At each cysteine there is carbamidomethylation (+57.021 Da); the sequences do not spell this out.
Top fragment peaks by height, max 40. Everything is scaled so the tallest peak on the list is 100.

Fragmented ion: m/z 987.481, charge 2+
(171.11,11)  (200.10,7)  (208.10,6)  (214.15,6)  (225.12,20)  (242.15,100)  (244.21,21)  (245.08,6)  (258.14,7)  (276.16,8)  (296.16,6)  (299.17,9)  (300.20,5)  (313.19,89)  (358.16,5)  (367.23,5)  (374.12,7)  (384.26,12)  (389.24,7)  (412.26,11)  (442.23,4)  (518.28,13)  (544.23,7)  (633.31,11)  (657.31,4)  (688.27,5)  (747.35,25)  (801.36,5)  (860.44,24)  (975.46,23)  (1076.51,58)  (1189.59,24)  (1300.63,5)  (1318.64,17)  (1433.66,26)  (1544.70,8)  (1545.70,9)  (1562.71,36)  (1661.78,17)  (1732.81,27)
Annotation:
ion	m/z
y2	276.16
y3	389.24
y4	518.28
y5	633.31
y6	747.35
y7	860.44
y8	975.46
y9	1076.51
y10	1189.59
y11	1318.64
y12	1433.66
y13	1562.71
y14	1661.78
y15	1732.81
b2	242.15
b3	313.19
b4	412.26
y2-18	258.14
y11-18	1300.63
y13-18	1544.70
b2-17	225.12
b3-17	296.16
a2	214.15
a4	384.26
AV internal	171.11
QA internal	200.10
ED internal	245.08
QAV internal	299.17
DEI internal	358.16
EDE internal	374.12
y13-18 isotope	1545.70
Possible identities:
1. LQAVEDEITDLNDEIEK [99%]
PTMs: none | Share of listed intensity explained: 91% | Observed mass: 1972.947 Da | Order taken from the database: L1-Q2, E16-K17

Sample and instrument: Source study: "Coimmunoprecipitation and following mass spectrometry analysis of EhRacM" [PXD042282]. The sample was sourced from Entamoeba histolytica HM-1:IMSS. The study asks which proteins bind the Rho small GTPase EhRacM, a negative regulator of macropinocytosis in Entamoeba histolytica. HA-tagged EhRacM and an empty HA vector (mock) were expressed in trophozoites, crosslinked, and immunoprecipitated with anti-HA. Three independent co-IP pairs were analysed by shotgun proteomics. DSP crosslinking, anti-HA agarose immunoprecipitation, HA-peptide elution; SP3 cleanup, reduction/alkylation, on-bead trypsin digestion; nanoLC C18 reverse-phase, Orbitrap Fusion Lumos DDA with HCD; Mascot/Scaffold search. Conditions of this sample: strain: HM-1:IMSS; material: trophozoites; genotype: HA-EhRacM overexpression; treatment: DSP crosslinking; medium: BIS medium; extract: anti-HA co-immunoprecipitation eluate. Proteins were proteolysed with trypsin. The data come from Orbitrap Fusion Lumos.